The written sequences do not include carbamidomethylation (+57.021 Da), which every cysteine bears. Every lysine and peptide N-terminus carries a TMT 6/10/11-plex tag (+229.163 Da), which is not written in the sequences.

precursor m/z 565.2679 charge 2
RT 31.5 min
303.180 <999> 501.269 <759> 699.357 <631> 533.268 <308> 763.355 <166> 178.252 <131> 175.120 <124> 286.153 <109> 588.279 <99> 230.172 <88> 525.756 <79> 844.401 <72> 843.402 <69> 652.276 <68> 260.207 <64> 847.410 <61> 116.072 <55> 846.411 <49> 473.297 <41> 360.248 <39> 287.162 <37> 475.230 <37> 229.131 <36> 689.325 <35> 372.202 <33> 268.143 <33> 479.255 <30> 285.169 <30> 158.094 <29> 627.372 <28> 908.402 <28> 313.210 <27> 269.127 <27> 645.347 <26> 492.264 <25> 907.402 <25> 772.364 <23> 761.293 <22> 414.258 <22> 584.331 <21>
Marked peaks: [(303.180, "y2"), (175.120, "y1"), (286.153, "y2-NH3"), (230.172, "whole tag"), (652.276, "y5"), (689.325, "y6-CH4SO"), (285.169, "y2-H2O"), (158.094, "y1-NH3"), (414.258, "b2-CH4SO")]
Top candidate: M(+15.99)TSM(+15.99)DQR
Match confidence: near certain
Formula: C40[13C]4H77N12[15N]O17S2 | Monoisotopic mass: 1128.5106 Da | Intensity explained: 33% | Bond coverage: 3 of 6 | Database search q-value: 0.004 | Protein match: Uncharacterized protein (Dhaf_2700, B8FWB4) | Protein's organism: Desulfitobacterium hafniense | Observed mass: 1128.521 Da | Residues whose order the peaks leave open: M1-T2, S3-D5

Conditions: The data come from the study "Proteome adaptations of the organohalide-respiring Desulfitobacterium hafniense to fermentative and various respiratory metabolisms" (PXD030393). The analysed material came from Desulfitobacterium hafniense DCB-2. Sample conditions: strain: DCB-2; material: cells; extract: OFF-Gel peptide fraction; fraction: 07. Digest: trypsin. Data were collected with HCD fragmentation on Orbitrap Fusion Lumos.